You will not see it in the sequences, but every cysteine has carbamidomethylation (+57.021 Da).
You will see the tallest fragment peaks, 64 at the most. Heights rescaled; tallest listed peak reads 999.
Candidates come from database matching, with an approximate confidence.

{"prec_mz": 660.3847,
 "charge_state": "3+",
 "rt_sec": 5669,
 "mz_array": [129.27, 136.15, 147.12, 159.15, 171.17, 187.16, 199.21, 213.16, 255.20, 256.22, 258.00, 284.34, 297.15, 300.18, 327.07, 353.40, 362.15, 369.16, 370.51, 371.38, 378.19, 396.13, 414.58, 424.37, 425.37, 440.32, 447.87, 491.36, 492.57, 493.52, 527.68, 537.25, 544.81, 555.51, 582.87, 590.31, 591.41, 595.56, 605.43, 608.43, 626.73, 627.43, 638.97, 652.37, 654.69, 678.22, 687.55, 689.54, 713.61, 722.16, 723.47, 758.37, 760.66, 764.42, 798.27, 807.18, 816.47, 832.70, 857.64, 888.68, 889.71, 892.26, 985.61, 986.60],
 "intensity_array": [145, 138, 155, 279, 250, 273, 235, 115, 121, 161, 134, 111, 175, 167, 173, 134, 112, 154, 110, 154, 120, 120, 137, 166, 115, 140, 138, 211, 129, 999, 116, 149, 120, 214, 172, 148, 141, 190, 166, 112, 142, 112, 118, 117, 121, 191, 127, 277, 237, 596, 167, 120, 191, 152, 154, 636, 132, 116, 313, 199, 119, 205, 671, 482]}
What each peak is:
- y1 +K, 147.12
- y3 +CA, 378.19
- y4 +L, 491.36
- y5 +V, 590.31
- y6 +V, 689.54
- y9 +GAA, 888.68
- y10 +P, 985.61
- y10^2+, 493.52
- b2 +SV, 187.16
- b3 +L, 300.18
- b4 +A, 371.38
- b6 +AL, 555.51
- b8 +AP, 723.47
- b5-H2O, 424.37
- b7-H2O, 608.43
- a2, 159.15
- y7 or y16-H2O^2+, 760.66
- precursor-H2O^3+, 654.69
- y9 13C, 889.71
- y10 13C, 986.60
Candidate: SVLAALAPSLAPGAAVVLCAK [0.99]
Theoretical neutral mass: 1978.1285 Da; Precursor mass error: +1.9 ppm; Explained intensity: 41%; Measured neutral mass: 1978.132 Da; Residues the ladder does not order: S1-V2, A5-L6, A7-P8, S9-A11, G13-A15, C19-A20

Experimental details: The material is from Methylorubrum extorquens PA1. Sample details: strain: PA1; material: bacterial cells. Proteolytic enzyme: trypsin. Instrument: Orbitrap Fusion; fragmentation: HCD. Low-resolution MS/MS; allow 0.5 m/z on fragment masses.